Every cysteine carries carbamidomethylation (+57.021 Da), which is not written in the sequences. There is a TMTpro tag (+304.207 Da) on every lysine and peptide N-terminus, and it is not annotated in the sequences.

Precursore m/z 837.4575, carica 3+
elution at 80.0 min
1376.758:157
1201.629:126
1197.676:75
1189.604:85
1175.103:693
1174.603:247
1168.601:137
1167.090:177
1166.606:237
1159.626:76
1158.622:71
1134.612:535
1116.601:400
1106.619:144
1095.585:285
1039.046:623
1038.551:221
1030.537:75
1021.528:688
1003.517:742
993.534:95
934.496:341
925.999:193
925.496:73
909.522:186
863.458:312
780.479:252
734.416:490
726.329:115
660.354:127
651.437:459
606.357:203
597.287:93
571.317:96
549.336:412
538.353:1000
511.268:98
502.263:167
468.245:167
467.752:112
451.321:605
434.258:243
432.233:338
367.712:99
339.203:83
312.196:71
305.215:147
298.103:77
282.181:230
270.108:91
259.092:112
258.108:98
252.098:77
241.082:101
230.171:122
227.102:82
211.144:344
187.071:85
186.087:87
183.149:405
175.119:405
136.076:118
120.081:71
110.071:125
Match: PFGQEASLPLAGEEELSK - 99%
Chemical formula: C100[13C]14H182N22[15N]4O36
Calculated monoisotopic mass: 2509.3561 Da
Explained intensity: 63%
Bonds covered: 13 of 17
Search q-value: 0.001
Protein match: Zinc finger matrin-type protein 3 (ZMAT3, Q9HA38)
Species: Homo sapiens
Observed mass: 2509.351 Da
Marked peaks: 538.353 is y(2), 1003.517 is b(7)-H2O, 1021.528 is b(7), 451.321 is y(1), 1134.612 is b(8), 734.416 is b(4), 651.437 is y(3), 549.336 is b(2), 183.149 is int. LP-CO, 1116.601 is b(8)-H2O, 211.144 is int. LP, 934.496 is b(6), 863.458 is b(5), 1095.585 is y(7), 780.479 is y(4), 282.181 is int. PLA, 606.357 is b(3), 909.522 is y(5), 468.245 is int. PLAGE, 1376.758 is y(10), 305.215 is cleaved tag, 1106.619 is a(8), 259.092 is int. EE, 241.082 is int. EE-H2O, 511.268 is y(6)-NH3^2, 258.108 is int. QE, 993.534 is a(7), 597.287 is int. PLAGEE, 186.087 is int. GQ, 187.071 is int. GE, 339.203 is int. PLAG, 120.081 is immonium F

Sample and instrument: Sample species: Homo sapiens. Experimental condition: material: cells. Proteins were proteolysed with trypsin. Peptide fragmentation: HCD.